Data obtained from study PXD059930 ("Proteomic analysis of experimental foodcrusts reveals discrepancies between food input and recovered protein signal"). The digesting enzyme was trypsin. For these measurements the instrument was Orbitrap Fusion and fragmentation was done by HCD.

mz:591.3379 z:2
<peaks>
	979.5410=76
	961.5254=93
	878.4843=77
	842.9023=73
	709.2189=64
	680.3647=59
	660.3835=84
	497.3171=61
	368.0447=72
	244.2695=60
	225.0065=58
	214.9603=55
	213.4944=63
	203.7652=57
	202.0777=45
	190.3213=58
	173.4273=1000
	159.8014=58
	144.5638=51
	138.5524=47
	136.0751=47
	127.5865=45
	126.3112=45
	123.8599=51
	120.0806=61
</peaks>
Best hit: RVIQYFATIA, probability 0.80
Neutral mass: 1180.661 Da
What each peak is:
120.0806: imm(F)
136.0751: imm(Y)
497.3171: b4+
660.3835: b5+
878.4843: b7+
961.5254: b8-H2O+
979.5410: b8+